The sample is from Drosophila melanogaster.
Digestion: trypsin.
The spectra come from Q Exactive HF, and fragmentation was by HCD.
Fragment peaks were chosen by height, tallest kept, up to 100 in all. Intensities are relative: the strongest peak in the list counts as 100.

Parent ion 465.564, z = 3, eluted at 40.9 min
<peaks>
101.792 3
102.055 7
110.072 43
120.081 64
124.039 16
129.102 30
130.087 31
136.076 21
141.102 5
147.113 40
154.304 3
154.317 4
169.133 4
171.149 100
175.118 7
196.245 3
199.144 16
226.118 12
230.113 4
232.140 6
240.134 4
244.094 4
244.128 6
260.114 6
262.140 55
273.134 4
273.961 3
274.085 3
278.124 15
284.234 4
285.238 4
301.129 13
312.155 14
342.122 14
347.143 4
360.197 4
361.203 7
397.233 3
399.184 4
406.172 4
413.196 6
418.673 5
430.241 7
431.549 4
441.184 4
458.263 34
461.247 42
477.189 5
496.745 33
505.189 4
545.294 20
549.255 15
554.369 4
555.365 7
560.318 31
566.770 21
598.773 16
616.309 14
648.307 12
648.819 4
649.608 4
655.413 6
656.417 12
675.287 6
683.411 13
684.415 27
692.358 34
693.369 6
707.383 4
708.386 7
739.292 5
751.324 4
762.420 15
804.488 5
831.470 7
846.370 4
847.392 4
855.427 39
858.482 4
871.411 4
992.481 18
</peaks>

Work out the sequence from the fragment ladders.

Precursor m/z 465.564, charge 3+, neutral mass 1393.670 Da.

y ions: C-terminus first, starting mass water plus a proton (19.018):
y1 147.113: +128.095 = K
y2 262.140: +115.027 = D
y3 361.203: +99.063 = V
y4 458.263: +97.060 = P
y5 545.294: +87.031 = S
y6 692.358: +147.064 = F
y7 855.427: +163.069 = Y
y8 992.481: +137.054 = H
Between the last y ion and the whole peptide (MH+): 402.20 = a stretch that the mass alone does not identify

Result: {402.20}HYFSPVDK, incomplete where a mass is shown.

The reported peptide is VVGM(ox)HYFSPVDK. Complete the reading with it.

402.20: VVGM(ox), 402.194 by calculation
The whole peptide comes to 1393.670 Da, against 1393.670 measured.

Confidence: 99%
Peak annotations: 147.11 = y1 +K; 262.14 = y2 +D; 361.20 = y3 +V; 458.26 = y4 +P; 545.29 = y5 +S; 692.36 = y6 +F; 855.43 = y7 +Y; 992.48 = y8 +H; 496.75 = y8(2+); 598.77 = y10(2+) +GM(ox); 648.31 = y11(2+) +V; 199.14 = b2 +VV; 129.10 = y1-18; 130.09 = y1-17; 244.13 = y2-18; 616.31 = y11-64(2+); 171.15 = a2; 273.13 = internal-HY-28; 301.13 = internal-HY; 312.16 = internal-PVD; 342.12 = internal-GM(ox)H; 399.18 = internal-SPVD; 505.19 = internal-GM(ox)HY; 110.07 = imm H; 120.08 = imm F; 136.08 = imm Y